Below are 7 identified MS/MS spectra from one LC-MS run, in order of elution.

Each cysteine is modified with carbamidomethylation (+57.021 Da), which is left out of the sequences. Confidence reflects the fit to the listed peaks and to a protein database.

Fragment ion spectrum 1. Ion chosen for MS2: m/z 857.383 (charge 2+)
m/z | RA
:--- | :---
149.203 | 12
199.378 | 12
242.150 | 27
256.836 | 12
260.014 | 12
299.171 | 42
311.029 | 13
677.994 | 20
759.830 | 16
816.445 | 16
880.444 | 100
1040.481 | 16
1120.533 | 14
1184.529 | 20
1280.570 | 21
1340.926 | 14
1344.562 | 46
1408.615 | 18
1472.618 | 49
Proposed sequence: LQGACGSCPSSTM(ox)TLK
Posterior probability: 90%
Could also be: -
From protein: NifU protein (ssl2667, P74558)
Annotation: 242.150 -> b2, 299.171 -> b3, 816.445 -> y8-CH4SO, 880.444 -> y8, 1040.481 -> y9, 1120.533 -> y11-CH4SO, 1184.529 -> y11, 1344.562 -> y12, 1408.615 -> y14-CH4SO, 1472.618 -> y14

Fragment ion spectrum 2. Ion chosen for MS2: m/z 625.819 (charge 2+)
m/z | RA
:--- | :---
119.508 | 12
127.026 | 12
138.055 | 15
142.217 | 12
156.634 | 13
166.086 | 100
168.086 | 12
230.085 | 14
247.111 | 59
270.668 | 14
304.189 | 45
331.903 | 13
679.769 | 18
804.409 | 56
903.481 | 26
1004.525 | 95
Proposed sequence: VM(ox)TVSQELAEK
Posterior probability: 90%
Could also be: -
From protein: Nucleoside diphosphate kinase (ndk, P74494)
Annotation: 247.111 -> b2, 804.409 -> y7, 903.481 -> y8, 1004.525 -> y9

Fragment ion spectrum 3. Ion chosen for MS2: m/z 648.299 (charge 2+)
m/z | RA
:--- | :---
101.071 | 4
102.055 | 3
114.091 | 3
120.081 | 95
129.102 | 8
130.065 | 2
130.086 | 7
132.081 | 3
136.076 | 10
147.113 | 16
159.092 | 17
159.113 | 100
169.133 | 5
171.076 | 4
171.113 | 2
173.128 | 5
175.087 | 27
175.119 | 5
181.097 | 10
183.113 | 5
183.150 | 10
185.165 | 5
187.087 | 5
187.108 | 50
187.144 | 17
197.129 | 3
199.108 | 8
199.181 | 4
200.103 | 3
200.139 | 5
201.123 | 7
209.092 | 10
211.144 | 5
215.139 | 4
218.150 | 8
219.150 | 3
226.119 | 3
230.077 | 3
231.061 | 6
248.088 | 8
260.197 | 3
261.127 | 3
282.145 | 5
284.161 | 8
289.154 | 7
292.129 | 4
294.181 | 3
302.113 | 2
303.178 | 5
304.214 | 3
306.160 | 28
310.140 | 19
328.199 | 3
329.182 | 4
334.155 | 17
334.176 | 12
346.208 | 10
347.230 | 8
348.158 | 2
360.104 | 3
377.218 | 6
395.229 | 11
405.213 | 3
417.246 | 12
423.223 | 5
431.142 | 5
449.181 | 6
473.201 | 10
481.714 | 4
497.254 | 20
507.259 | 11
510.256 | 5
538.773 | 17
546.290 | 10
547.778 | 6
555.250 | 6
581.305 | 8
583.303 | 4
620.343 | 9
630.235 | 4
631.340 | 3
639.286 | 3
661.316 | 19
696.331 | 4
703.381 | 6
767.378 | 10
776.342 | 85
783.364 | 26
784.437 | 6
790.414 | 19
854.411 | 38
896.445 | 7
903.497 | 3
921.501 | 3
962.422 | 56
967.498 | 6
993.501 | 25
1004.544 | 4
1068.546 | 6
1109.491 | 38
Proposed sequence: SVFWDDEAQAK
Posterior probability: 99%
Could also be: -
From protein: Fructokinase (cscK, P73521)
Annotation: 101.071 -> immonium Q, 102.055 -> immonium E, 120.081 -> immonium F, 129.102 -> y1-H2O, 130.086 -> y1-NH3, 147.113 -> y1, 159.092 -> immonium W, 159.113 -> a2, 187.108 -> b2, 200.103 -> int AQ, 200.139 -> y2-H2O, 201.123 -> y2-NH3, 218.150 -> y2, 231.061 -> int DD, 302.113 -> int WD, 306.160 -> int FW-CO, 328.199 -> y3-H2O, 329.182 -> y3-NH3, 334.155 -> int FW, 334.176 -> b3, 346.208 -> y3, 360.104 -> int DDE, 417.246 -> y4, 431.142 -> int DDEA, 449.181 -> int FWD, 473.201 -> y8-NH3 2+, 481.714 -> y8 2+, 546.290 -> y5, 555.250 -> y9 2+, 661.316 -> y6, 776.342 -> y7, 962.422 -> y8, 1109.491 -> y9

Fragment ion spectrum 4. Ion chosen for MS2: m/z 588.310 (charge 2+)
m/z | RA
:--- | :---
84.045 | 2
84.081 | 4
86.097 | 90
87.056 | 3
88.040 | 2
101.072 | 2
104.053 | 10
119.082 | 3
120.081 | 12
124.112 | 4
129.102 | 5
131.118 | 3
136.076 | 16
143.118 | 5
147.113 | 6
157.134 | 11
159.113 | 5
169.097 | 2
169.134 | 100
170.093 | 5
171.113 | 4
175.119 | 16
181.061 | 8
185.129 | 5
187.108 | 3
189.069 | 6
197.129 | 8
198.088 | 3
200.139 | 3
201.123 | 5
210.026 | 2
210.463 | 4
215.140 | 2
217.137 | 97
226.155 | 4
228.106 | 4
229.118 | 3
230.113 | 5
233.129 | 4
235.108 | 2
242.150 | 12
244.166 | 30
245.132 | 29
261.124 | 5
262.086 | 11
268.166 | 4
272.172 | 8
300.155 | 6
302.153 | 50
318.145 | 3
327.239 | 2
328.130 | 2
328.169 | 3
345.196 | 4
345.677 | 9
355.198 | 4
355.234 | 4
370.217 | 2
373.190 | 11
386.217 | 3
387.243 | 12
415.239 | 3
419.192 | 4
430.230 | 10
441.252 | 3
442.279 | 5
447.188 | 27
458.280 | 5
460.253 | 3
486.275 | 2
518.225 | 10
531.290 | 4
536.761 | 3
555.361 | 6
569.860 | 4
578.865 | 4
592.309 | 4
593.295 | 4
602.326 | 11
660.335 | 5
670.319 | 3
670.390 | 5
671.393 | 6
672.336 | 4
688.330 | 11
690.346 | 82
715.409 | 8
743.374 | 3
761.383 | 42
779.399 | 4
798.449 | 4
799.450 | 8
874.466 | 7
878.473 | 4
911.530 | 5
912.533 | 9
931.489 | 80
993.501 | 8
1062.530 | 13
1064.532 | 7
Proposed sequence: LMGLAPYGEPK
Posterior probability: 99%
Could also be: -
From protein: Uncharacterized protein sll1178 (sll1178, P74178)
Annotation: 84.045 -> immonium E-H2O, 84.081 -> immonium K-NH3, 86.097 -> immonium L/I, 104.053 -> immonium M, 129.102 -> y1-H2O, 136.076 -> immonium Y, 143.118 -> int GL-CO, 147.113 -> y1, 157.134 -> int LA-CO, 169.097 -> int AP, 171.113 -> int GL, 185.129 -> int LA, 189.069 -> int MG, 217.137 -> a2, 226.155 -> y2-H2O, 233.129 -> int PY-CO, 242.150 -> int GLA, 244.166 -> y2, 245.132 -> b2, 261.124 -> int PY, 302.153 -> b3, 318.145 -> int PYG, 345.677 -> y6 2+, 355.198 -> y3-H2O, 373.190 -> int MGLA, 387.243 -> a4, 415.239 -> b4, 430.230 -> y4, 447.188 -> int PYGE, 458.280 -> a5, 486.275 -> b5, 593.295 -> y5, 672.336 -> y6-H2O, 690.346 -> y6, 743.374 -> y7-H2O, 761.383 -> y7, 874.466 -> y8, 931.489 -> y9, 1062.530 -> y10

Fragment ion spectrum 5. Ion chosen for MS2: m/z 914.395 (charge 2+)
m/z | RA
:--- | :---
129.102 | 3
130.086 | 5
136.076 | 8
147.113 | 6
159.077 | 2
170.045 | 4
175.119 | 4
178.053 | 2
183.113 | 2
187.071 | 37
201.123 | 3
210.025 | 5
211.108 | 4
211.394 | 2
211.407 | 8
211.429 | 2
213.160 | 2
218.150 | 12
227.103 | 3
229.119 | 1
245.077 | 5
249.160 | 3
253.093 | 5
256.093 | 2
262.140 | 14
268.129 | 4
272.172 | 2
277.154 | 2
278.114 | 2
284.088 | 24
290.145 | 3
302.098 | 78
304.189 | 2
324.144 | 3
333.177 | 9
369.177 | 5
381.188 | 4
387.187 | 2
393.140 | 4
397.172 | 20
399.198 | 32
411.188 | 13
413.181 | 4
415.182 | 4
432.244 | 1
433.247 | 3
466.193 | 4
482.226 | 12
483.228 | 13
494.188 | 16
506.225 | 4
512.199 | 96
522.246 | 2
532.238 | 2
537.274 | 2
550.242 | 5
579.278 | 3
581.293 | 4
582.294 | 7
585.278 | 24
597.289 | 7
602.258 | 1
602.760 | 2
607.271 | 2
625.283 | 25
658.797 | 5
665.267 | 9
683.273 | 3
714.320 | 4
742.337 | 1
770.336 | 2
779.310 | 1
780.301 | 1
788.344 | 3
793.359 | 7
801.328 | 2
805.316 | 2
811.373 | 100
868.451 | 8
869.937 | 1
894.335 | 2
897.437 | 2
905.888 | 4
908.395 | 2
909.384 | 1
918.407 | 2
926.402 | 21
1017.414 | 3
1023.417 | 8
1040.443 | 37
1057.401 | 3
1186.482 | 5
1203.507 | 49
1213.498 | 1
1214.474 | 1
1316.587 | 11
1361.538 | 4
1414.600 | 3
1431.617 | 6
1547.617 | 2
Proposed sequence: (pyro)-QVGEDLYNDPEWHDK
Posterior probability: 99%
Could also be: -
From protein: Slr0765 protein (slr0765, Q55987)
Annotation: 129.102 -> y1-H2O, 130.086 -> y1-NH3, 136.076 -> immonium Y, 147.113 -> y1, 159.077 -> int GE-CO, 183.113 -> a2, 187.071 -> int GE, 201.123 -> int DL-CO, 211.108 -> b2, 227.103 -> int PE, 229.119 -> int DL, 245.077 -> int ED, 249.160 -> int LY-CO, 253.093 -> int HD, 262.140 -> y2, 268.129 -> b3, 277.154 -> int LY, 278.114 -> int YN, 284.088 -> int GED-H2O, 302.098 -> int GED, 324.144 -> int WH, 369.177 -> a4, 381.188 -> y3-H2O, 393.140 -> int YND, 397.172 -> b4, 399.198 -> y3, 413.181 -> int PEW, 415.182 -> int GEDL, 494.188 -> b5-H2O, 506.225 -> int DLYN, 512.199 -> b5, 550.242 -> int PEWH, 585.278 -> y4, 597.289 -> a6, 602.258 -> y9 2+, 602.760 -> y9 2+ isotope, 607.271 -> b6-H2O, 625.283 -> b6, 658.797 -> y10 2+, 665.267 -> int PEWHD, 714.320 -> y5, 770.336 -> b7-H2O, 788.344 -> b7, 793.359 -> y6-H2O, 811.373 -> y6, 905.888 -> parent-NH3 2+, 908.395 -> y7-H2O, 926.402 -> y7, 1017.414 -> b9, 1023.417 -> y8-NH3, 1040.443 -> y8, 1186.482 -> y9-NH3, 1203.507 -> y9, 1316.587 -> y10, 1414.600 -> y11-NH3, 1431.617 -> y11

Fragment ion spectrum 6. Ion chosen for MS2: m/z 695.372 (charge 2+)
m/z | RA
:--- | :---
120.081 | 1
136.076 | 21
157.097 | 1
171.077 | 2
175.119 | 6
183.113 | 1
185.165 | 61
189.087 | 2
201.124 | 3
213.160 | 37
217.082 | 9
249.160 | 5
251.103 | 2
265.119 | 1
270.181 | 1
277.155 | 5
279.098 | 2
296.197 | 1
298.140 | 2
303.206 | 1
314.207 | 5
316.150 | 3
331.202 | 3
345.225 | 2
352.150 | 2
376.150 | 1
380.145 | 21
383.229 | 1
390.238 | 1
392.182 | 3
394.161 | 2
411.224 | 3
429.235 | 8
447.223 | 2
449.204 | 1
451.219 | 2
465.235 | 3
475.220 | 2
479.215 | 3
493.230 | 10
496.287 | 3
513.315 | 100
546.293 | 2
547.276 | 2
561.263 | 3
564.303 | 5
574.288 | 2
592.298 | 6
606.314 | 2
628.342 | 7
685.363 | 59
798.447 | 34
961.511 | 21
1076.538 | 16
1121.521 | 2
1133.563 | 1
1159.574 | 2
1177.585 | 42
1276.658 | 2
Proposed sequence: LVTDYIGDPAGIR
Posterior probability: 99%
Could also be: -
From protein: Leucine--tRNA ligase (leuS, P73274)
Annotation: 136.076 -> immonium Y, 175.119 -> y1, 183.113 -> int VT-H2O, 185.165 -> a2, 189.087 -> int TD-CO, 201.124 -> int VT, 213.160 -> b2, 217.082 -> int TD, 249.160 -> int YI-CO, 251.103 -> int DY-CO, 277.155 -> int YI, 279.098 -> int DY, 296.197 -> b3-H2O, 298.140 -> int VTD-H2O, 314.207 -> b3, 316.150 -> int VTD, 345.225 -> y3, 380.145 -> int TDY, 392.182 -> int DYI, 411.224 -> b4-H2O, 429.235 -> b4, 449.204 -> int DYIG, 479.215 -> int VTDY, 493.230 -> int TDYI, 496.287 -> y5-NH3, 513.315 -> y5, 564.303 -> a5, 574.288 -> b5-H2O, 592.298 -> b5, 628.342 -> y6, 685.363 -> y7, 798.447 -> y8, 961.511 -> y9, 1076.538 -> y10, 1159.574 -> y11-H2O, 1177.585 -> y11, 1276.658 -> y12

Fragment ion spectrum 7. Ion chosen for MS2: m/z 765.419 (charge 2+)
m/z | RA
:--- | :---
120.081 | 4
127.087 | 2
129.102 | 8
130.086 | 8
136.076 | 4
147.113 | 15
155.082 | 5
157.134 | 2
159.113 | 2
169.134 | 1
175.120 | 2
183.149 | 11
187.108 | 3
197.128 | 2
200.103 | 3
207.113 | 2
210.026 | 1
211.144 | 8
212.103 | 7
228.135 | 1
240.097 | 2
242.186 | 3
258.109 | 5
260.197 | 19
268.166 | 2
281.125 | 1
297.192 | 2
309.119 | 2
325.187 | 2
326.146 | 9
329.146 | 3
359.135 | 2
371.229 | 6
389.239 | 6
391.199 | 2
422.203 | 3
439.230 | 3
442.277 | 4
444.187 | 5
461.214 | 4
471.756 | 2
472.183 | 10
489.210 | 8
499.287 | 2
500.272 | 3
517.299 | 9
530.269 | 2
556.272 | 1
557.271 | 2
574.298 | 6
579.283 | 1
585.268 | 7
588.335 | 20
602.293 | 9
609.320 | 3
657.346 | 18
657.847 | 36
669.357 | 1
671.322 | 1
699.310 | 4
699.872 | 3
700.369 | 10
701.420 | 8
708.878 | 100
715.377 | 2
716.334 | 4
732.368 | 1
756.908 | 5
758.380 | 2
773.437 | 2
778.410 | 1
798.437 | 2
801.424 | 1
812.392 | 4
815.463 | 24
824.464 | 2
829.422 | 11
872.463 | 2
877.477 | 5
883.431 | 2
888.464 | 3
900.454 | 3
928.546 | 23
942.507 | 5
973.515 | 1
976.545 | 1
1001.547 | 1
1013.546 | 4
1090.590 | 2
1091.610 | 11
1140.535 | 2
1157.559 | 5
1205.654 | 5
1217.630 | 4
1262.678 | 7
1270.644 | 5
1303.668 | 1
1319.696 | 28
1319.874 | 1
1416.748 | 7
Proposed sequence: IPGGNYLNIAQELK
Posterior probability: 99%
Could also be: -
From protein: Glutathione S-transferase (gst1, P74665)
Annotation: 127.087 -> int PG-CO, 129.102 -> y1-H2O, 130.086 -> y1-NH3, 136.076 -> immonium Y, 147.113 -> y1, 155.082 -> int PG, 183.149 -> a2, 200.103 -> int AQ, 211.144 -> b2, 212.103 -> int PGG, 228.135 -> int LN, 240.097 -> int QE-H2O, 242.186 -> y2-H2O, 258.109 -> int QE, 260.197 -> y2, 268.166 -> b3, 297.192 -> a4, 325.187 -> b4, 326.146 -> int PGGN, 329.146 -> int AQE, 371.229 -> y3-H2O, 389.239 -> y3, 391.199 -> int NYL, 422.203 -> b5-NH3, 439.230 -> b5, 489.210 -> int PGGNY, 499.287 -> y4-H2O, 500.272 -> y4-NH3, 517.299 -> y4, 574.298 -> a6, 585.268 -> b6-NH3, 588.335 -> y5, 602.293 -> b6, 699.872 -> y13-H2O 2+, 700.369 -> y13-NH3 2+, 701.420 -> y6, 708.878 -> y13 2+, 715.377 -> b7, 756.908 -> parent-NH3 2+, 798.437 -> y7-NH3, 801.424 -> a8, 812.392 -> b8-NH3, 815.463 -> y7, 829.422 -> b8, 928.546 -> y8, 942.507 -> b9, 1013.546 -> b10, 1091.610 -> y9, 1205.654 -> y10, 1262.678 -> y11, 1270.644 -> b12, 1319.696 -> y12, 1416.748 -> y13
Likely also present: SVCEPM(ox)QTGITAIDAM(ox)IPIGR, charge 3, m/z 764.71; its peaks: 175.120 -> y1, 187.108 -> b2, 442.277 -> y4, 773.437 -> y7, 888.464 -> y8, 1001.547 -> y9

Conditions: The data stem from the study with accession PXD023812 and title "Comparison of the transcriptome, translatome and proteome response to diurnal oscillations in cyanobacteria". Sample species: Synechocystis sp. PCC 6803 substr. GT-I. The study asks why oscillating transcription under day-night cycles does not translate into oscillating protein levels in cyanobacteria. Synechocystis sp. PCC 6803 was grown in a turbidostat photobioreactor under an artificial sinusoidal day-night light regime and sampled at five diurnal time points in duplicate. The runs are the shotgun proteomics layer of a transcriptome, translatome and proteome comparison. The sample: strain: PCC 6803 substrain GT-I; material: cells; medium: BG-11; setting: turbidostat photobioreactor, artificial day-night light regime, 7% CO2. Protein cleavage by trypsin. How were the spectra acquired? On Q Exactive HF, using HCD.